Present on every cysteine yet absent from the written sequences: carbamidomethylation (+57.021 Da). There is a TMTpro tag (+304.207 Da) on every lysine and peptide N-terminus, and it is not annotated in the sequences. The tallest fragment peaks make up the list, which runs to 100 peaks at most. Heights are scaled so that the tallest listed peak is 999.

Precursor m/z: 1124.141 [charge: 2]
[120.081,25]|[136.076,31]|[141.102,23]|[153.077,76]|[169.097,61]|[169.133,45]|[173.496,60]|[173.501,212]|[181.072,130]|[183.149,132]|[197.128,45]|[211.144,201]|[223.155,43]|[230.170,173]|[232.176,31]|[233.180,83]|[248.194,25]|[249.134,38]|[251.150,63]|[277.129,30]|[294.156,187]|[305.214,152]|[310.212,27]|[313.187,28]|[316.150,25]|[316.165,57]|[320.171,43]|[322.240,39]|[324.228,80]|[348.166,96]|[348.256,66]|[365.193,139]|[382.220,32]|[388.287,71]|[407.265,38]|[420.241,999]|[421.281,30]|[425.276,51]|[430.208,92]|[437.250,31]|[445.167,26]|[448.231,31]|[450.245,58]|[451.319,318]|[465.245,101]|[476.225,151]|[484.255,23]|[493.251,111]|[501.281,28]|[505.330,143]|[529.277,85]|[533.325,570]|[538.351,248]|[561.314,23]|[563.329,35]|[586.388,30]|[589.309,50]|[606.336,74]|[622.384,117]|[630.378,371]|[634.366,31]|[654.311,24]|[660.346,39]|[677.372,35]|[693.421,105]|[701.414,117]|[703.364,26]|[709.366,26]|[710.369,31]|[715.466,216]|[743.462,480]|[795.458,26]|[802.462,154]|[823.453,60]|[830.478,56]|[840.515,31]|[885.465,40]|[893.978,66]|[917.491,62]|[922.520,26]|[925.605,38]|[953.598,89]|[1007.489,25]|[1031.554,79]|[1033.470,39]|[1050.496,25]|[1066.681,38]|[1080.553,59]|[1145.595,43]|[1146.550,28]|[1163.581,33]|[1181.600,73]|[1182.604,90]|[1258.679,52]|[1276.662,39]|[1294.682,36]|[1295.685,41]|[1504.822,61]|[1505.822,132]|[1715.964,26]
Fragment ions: 420.241 -> b1, 533.325 -> b2, 743.462 -> b4, 630.378 -> b3, 451.319 -> y1, 538.351 -> y2, 715.466 -> a4, 211.144 -> internal-LP, 802.462 -> y4, 305.214 -> whole tag, 505.330 -> a2, 183.149 -> internal-LP-CO, 701.414 -> y3, 1182.604 -> y7+i, 953.598 -> b6, 324.228 -> internal-LPI, 1181.600 -> y7, 917.491 -> y5, 1504.822 -> y10, 1080.553 -> y6, 425.276 -> internal-PIIT, 1295.685 -> y8+i, 1276.662 -> y8-H2O, 1066.681 -> b7, 925.605 -> a6, 1294.682 -> y8, 1163.581 -> y7-H2O, 840.515 -> b5, 136.076 -> immonium Y, 421.281 -> internal-LPIP, 703.364 -> internal-PIITYD
What it could be:
1) DLPIPIITYDTYSK | 99%
Calculated monoisotopic mass: 2246.2695 Da
Matched intensity: 55%
Source protein: Chimaerin (Chn2, A6K0U4)
Position in protein: 358-371
Observed mass: 2246.267 Da

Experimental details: The biological source of the sample is Rattus norvegicus. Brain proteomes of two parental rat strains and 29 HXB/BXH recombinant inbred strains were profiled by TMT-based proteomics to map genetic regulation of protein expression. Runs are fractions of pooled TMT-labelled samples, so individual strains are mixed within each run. Conditions of this sample: material: whole brain. The sample was digested using trypsin. Fragment spectra were generated by HCD and measured on Orbitrap Fusion.